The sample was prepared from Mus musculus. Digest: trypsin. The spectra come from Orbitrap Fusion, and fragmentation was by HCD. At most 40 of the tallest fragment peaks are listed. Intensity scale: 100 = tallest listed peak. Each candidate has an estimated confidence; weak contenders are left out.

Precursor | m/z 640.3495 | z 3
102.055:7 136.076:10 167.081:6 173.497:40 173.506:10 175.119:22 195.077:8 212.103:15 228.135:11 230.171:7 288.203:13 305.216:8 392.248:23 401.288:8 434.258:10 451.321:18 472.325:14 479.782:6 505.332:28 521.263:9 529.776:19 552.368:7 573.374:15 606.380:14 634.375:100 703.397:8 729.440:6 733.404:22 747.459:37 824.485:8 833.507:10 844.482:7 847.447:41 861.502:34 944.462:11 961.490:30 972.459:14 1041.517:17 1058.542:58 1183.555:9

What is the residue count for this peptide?
Number of residues: 14.

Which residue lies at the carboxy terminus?
Arginine, symbol R.

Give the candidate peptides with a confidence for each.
{"[TMTpro]-SLELNPNNC[Carbamidomethyl]TALLR": "99%"}

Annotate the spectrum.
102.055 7 immonium E
136.076 10 ?
167.081 6 ?
173.497 40 ?
173.506 10 ?
175.119 22 y1
195.077 8 ?
212.103 15 int(NP)
228.135 11 int(LN)
230.171 7 ?
288.203 13 y2
305.216 8 cleaved tag
392.248 23 b1
401.288 8 y3
434.258 10 ?
451.321 18 ?
472.325 14 y4
479.782 6 ?
505.332 28 b2
521.263 9 y9-NH3²⁺
529.776 19 y9²⁺
552.368 7 ?
573.374 15 y5
606.380 14 a3
634.375 100 b3
703.397 8 ?
729.440 6 ?
733.404 22 y6
747.459 37 b4
824.485 8 ?
833.507 10 a5
844.482 7 b5-NH3
847.447 41 y7
861.502 34 b5
944.462 11 y8-NH3
961.490 30 y8
972.459 14 ?
1041.517 17 y9-NH3
1058.542 58 y9
1183.555 9 ?

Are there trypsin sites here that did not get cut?
Zero.

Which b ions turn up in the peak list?
b1, b2, b3, b4 and b5.

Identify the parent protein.
Protein SGT1 homolog (Sugt1, Q9CX34), residues 71 to 84.

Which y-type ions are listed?
y1, y2, y3, y4, y5, y6, y7, y8 and y9.